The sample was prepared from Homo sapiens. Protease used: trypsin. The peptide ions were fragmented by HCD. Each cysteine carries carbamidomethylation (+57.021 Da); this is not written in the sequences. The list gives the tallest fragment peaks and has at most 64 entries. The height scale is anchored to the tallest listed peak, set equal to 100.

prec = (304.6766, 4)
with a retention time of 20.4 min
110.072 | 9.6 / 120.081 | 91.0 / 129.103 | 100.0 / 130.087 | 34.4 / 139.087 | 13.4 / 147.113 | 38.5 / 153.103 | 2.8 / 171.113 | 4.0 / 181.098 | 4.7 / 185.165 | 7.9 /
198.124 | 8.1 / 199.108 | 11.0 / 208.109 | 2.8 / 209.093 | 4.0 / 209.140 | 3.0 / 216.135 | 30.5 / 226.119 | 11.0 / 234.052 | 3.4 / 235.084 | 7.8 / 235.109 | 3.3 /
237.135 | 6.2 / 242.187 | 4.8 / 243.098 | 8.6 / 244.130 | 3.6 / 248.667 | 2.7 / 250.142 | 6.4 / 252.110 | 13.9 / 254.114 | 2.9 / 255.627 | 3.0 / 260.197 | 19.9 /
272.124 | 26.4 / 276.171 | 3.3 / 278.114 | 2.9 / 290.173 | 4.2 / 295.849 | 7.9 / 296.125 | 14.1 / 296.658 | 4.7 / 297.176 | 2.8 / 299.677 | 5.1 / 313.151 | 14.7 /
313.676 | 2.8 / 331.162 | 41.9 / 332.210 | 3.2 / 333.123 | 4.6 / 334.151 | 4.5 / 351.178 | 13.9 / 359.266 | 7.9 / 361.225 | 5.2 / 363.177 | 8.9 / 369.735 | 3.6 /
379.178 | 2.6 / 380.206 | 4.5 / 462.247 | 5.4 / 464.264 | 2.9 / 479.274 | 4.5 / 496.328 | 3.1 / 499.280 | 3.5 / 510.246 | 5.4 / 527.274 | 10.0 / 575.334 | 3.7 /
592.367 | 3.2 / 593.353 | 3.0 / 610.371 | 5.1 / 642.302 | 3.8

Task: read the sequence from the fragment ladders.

The precursor at m/z 304.6766, charge 4+, has a neutral mass of 1214.677 Da.

Start at 19.018 (water plus a proton) and follow the y series from the C-terminus:
y1 147.113: +128.095 = K
y2 260.197: +113.084 = L/I
y3 359.266: +99.069 = V
y4 496.328: +137.062 = H
y5 610.371: +114.043 = N
From the last y ion up to MH+: 605.31 = residues not identified by this step

Beginning at a proton (1.007), read the b ions from the N-terminus:
b2 216.135: +215.128 = a gap that could be K + S
b3 331.162: +115.027 = D

b 331.162 plus y 610.371 differs from the neutral mass plus two protons by 275.16 = a gap that could be F + K

That gives (215.128 Da)D(275.16 Da)NHVLK; these steps do not settle the rest. L stands for leucine or isoleucine, which have the same mass.

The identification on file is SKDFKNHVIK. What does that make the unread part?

SK weighs 215.127, for the gap of 215.128.
FK weighs 275.163, for the gap of 275.16.
Whole peptide: calculated 1214.677 Da, measured 1214.677.

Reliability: 99%
Fragment assignments: immonium H at 110.072 | immonium F at 120.081 | y1-H2O at 129.103 | y1-NH3 at 130.087 | y1 at 147.113 | b2-H2O at 198.124 | b2-NH3 at 199.108 | internal HV-CO at 209.140 | b2 at 216.135 | internal HV at 237.135 | y2-H2O at 242.187 | internal KD at 244.130 | y4 2+ at 248.667 | internal NH at 252.110 | y2 at 260.197 | internal FK at 276.171 | y7 3+ at 295.849 | y5-NH3 2+ at 297.176 | b3-H2O at 313.151 | b3 at 331.162 | internal NHV at 351.178 | y3 at 359.266 | y6-NH3 2+ at 361.225 | y6 2+ at 369.735 | internal KNH at 380.206 | internal NHVI at 464.264 | internal KNHV at 479.274 | y4 at 496.328 | internal FKNH at 527.274 | y5 at 610.371